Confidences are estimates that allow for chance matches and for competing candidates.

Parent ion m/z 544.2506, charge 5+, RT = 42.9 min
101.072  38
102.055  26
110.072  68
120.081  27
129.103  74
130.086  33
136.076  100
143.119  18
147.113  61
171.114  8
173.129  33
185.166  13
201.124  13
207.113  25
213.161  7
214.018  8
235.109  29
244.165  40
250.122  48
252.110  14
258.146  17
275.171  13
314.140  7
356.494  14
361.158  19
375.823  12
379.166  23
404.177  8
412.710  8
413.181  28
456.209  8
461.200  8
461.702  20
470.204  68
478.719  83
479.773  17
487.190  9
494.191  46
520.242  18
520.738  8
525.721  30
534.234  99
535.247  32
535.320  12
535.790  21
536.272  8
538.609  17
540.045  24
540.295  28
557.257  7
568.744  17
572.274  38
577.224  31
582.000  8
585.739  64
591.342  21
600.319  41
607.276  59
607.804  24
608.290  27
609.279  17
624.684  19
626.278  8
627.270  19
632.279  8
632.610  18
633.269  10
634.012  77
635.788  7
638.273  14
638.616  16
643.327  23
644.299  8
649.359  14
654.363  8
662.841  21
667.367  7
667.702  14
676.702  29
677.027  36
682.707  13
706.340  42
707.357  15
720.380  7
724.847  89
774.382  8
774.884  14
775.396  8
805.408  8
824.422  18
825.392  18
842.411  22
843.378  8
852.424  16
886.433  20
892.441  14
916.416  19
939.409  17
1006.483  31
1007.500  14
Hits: {"NHRESNSNQCVYAAHNSVVIDECK": "very strong, 99%"}
Modified residues: none
Molecular formula: C110H173N37O40S2
Theoretical neutral mass: 2716.2082 Da
Bond coverage: 17 of 23
Residues the ladder does not order: N1-H2, R3-S7, Y12-A13
Ion assignments: 147.113 = y1, 250.122 = y2, 379.166 = y3, 494.191 = y4, 607.276 = y5, 706.340 = y6, 805.408 = y7, 892.441 = y8, 1006.483 = y9, 572.274 = y10(2+), 607.804 = y11(2+), 724.847 = y13(2+), 774.382 = y14(2+), 252.110 = b2, 413.181 = b7(2+), 939.409 = b8, 470.204 = b8(2+), 534.234 = b9(2+), 356.494 = b9(3+), 585.739 = b10(2+), 638.273 = b17(3+), 129.103 = y1-18, 130.086 = y1-17, 361.158 = y3-18, 404.177 = b7-18(2+), 461.200 = b8-18(2+), 525.721 = b9-17(2+), 577.224 = b10-17(2+), 626.278 = b11-18(2+), 185.166 = internal-VI-28, 207.113 = internal-YA-28, 213.161 = internal-VI, 235.109 = internal-YA, 101.072 = immonium Q, 102.055 = immonium E, 110.072 = immonium H, 136.076 = immonium Y, 774.884 = y14(2+) isotope

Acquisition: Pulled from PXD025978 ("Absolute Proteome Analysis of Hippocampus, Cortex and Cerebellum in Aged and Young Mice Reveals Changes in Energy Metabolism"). Species: Mus musculus. Sample details: strain: C57BL/10J; extract: SDS lysate, MED FASP LysC and trypsin digest. The sample was digested using trypsin. The spectra come from Q Exactive HF, and fragmentation was by HCD.